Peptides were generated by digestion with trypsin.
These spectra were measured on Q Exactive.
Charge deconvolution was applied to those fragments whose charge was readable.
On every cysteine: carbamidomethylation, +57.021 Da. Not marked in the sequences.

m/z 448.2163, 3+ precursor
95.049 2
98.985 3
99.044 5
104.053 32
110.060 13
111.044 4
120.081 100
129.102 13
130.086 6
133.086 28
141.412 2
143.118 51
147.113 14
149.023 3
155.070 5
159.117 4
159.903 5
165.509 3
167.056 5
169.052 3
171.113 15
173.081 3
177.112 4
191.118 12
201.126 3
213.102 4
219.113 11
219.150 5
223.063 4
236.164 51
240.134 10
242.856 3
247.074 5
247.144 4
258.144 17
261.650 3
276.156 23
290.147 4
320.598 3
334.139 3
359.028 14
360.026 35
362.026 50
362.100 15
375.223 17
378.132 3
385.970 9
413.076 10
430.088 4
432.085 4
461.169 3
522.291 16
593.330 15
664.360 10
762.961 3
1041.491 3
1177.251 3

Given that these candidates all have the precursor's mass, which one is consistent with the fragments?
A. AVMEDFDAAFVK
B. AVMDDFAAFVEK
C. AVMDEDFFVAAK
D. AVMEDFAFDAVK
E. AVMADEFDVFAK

Chosen: B (AVMDDFAAFVEK).

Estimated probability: 99%
Peaks accounted for:
mz,ion
120.081,imm F
143.118,a2
104.053,imm M
276.156,y2
258.144,y2-H2O
375.223,y3
522.291,y4
593.330,y5
362.100,int MDD
171.113,b2
147.113,y1
129.102,y1-H2O
191.118,int FA-CO
219.113,int FA
664.360,y6
130.086,y1-NH3
219.150,int FV-CO
247.074,int MD
290.147,int FAA
247.144,int FV
378.132,int DDF
1041.491,y9
334.139,int DFA
461.169,int VMDD
261.650,y4++